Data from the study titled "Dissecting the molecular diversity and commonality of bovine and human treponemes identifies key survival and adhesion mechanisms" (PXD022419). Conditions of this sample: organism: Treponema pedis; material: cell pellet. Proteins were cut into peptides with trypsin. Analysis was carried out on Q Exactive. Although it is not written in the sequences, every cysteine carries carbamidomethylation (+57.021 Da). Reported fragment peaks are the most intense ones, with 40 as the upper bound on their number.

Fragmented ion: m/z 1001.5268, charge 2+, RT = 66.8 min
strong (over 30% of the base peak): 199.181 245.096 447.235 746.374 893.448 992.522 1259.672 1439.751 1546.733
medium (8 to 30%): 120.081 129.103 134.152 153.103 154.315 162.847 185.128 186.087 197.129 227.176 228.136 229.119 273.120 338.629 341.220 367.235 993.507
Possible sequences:
#1 LLNASPM[+15.9949]PVAVFALDGGWK: 90%
PTMs: oxidation on M7; Mass error: -0.2 ppm; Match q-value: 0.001; Order taken from the database: A4-M7, P8-A10, A13-D15, G16-K19
Annotation: imm. F (120.081), y1-H2O (129.103), internal-AL (185.128), internal-NA (186.087), internal-PV (197.129), a2 (199.181), b2 (227.176), internal-LN (228.136), internal-LD (229.119), internal-PM[+15.9949] (245.096), internal-NAS (273.120), b3 (341.220), internal-PVAV (367.235), y4 (447.235), y7 (746.374), y8 (893.448), y9 (992.522), b10-NH3 (993.507), y12 (1259.672)